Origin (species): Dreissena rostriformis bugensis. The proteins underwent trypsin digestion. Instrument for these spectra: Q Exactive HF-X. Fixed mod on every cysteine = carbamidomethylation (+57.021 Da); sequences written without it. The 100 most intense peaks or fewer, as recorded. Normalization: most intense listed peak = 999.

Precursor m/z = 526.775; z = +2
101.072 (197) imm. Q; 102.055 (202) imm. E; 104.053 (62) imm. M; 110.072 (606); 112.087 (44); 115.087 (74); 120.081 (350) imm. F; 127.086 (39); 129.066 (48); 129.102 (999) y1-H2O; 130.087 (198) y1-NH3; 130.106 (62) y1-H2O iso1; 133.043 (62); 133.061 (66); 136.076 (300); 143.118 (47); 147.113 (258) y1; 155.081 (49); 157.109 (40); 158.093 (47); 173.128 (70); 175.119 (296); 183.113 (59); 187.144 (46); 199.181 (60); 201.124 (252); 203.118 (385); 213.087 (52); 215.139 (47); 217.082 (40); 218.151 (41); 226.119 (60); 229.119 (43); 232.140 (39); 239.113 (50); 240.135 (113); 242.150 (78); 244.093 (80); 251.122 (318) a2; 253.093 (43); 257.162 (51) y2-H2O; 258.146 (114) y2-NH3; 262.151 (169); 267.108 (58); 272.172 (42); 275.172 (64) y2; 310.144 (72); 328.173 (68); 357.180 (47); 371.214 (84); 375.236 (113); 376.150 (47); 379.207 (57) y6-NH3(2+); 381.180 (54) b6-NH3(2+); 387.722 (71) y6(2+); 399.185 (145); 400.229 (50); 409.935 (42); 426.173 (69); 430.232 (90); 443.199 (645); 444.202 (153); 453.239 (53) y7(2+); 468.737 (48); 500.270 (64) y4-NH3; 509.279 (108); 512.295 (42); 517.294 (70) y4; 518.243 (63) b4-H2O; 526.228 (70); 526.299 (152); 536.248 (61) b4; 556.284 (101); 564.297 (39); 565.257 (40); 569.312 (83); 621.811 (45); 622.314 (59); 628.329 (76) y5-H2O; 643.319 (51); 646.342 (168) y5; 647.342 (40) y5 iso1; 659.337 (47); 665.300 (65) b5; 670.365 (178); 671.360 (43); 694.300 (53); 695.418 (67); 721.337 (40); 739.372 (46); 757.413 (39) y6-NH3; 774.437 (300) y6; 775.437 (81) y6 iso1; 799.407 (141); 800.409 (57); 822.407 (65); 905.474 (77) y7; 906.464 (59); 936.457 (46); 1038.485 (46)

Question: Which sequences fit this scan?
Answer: FMKEEIQK
Confidence: 99%